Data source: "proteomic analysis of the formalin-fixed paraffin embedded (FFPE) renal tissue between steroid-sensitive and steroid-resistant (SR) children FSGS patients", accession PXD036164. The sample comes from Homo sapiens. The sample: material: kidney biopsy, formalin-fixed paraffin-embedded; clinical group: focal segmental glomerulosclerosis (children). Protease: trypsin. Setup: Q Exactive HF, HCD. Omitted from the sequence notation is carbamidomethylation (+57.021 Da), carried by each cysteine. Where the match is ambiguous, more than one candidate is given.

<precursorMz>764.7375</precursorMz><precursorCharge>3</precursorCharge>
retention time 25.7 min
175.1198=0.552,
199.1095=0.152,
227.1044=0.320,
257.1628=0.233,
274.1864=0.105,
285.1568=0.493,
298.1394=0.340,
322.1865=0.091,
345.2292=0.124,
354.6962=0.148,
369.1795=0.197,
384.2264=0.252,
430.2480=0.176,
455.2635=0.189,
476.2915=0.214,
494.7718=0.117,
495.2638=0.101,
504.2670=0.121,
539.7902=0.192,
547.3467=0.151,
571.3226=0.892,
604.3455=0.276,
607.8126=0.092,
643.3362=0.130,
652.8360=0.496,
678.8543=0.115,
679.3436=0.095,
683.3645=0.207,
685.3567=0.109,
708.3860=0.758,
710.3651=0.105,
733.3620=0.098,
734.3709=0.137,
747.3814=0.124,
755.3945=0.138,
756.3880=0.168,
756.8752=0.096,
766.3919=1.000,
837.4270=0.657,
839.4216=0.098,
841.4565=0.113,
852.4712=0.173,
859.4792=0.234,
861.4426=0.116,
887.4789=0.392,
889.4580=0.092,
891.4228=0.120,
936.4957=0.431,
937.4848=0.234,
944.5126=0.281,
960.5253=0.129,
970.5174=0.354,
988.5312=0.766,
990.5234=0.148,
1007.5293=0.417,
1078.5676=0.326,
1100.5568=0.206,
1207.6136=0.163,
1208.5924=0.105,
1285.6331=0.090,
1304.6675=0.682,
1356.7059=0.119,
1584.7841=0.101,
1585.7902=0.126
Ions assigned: y1 = 175.1198, internal TP = 199.1095, internal PE = 227.1044, y2-NH3 = 257.1628, y2 = 274.1864, internal PEA = 298.1394, y3 = 345.2292, y6 2+ = 354.6962, internal PEAA = 369.1795, b4 = 476.2915, b9 2+ = 494.7718, y9-H2O 2+ = 495.2638, y9 2+ = 504.2670, y10 2+ = 539.7902, y5 = 571.3226, b6 = 604.3455, b11 2+ = 607.8126, b12 2+ = 643.3362, y12 2+ = 652.8360, b13 2+ = 678.8543, y6 = 708.3860, y7 = 837.4270, b16 2+ = 861.4426, b8 = 887.4789, y8 = 936.4957, b9-H2O = 970.5174, b9 = 988.5312, y9-NH3 = 990.5234, y9 = 1007.5293, y10 = 1078.5676, y11 = 1207.6136, y12 = 1304.6675, b13 = 1356.7059
Candidate peptides: {"GYVK[Dimethyl]AGPWTPEAAVEHPEAVR": 0.85}
PTMs: dimethylation on K4
Chemical formula: C105H158N28O30
Matched intensity: 64%
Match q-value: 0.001
Order not fixed by the main ion series: G1-K4, A5-G6, P7-W8, P17-E18